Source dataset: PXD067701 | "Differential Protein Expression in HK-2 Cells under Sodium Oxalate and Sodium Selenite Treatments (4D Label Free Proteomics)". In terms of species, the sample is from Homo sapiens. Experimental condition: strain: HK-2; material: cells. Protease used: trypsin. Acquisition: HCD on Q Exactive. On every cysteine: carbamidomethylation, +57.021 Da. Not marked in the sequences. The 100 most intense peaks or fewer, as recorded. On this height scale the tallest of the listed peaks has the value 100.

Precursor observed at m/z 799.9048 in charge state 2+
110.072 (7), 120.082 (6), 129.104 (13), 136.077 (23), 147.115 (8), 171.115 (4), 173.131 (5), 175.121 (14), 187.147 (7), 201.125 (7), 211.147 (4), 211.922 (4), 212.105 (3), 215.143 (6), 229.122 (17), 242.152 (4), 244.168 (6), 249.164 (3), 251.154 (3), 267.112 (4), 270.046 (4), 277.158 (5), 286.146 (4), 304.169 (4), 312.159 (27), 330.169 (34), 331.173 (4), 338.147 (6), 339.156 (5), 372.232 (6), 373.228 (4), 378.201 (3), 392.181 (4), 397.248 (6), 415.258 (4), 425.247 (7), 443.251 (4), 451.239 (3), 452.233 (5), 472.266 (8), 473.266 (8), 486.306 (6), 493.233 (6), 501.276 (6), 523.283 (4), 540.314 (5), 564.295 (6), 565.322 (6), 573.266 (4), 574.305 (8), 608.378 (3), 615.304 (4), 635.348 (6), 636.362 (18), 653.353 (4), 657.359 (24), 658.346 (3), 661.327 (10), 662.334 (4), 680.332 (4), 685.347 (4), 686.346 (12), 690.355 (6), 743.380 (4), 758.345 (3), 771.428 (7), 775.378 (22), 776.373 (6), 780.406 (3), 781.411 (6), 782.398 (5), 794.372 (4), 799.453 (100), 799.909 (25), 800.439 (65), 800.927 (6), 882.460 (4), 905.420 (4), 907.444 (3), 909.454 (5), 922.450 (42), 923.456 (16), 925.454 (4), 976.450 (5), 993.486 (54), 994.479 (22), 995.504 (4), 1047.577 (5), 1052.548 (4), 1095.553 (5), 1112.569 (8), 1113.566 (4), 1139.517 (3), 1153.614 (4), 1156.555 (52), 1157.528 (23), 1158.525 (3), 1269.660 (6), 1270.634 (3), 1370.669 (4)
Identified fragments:
* 175.121 = y1+ +R
* 304.169 = y2+ +E
* 574.305 = y5+ +GNV
* 661.327 = y6+ +S
* 775.378 = y7+ +N
* 922.450 = y8+ +F
* 993.486 = y9+ +A
* 1156.555 = y10+ +Y
* 1269.660 = y11+ +L
* 1370.669 = y12+ +T
* 229.122 = b2+ +ID
* 330.169 = b3+ +T
* 443.251 = b4+ +L
* 758.345 = y7-NH3+
* 905.420 = y8-NH3+
* 976.450 = y9-NH3+
* 1139.517 = y10-NH3+
* 312.159 = b3-H2O+
* 425.247 = b4-H2O+
* 201.125 = a2+
* 415.258 = a4+
* 187.147 = internal TL-CO
* 215.143 = internal TL
* 249.164 = internal LY-CO
* 277.158 = internal LY
* 493.233 = internal DTLY
* 120.082 = immonium F
* 136.077 = immonium Y
* 331.173 = b3+ iso1
* 662.334 = y6+ iso1
* 923.456 = y8+ iso1
Candidate: IDTLYAFNSGNVER - confident
Mods: none
Monoisotopic mass: 1597.7736 Da
Error: +13.4 ppm
Cleavages seen: 10 of 13
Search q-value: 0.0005
Source protein: 26S proteasome non-ATPase regulatory subunit 13 (PSMD13, Q9UNM6)
Protein positions: 234-247
Taxon: Homo sapiens
Cleavage: one end was not made by the enzyme
Residues whose order the peaks leave open: I1-D2, G10-V12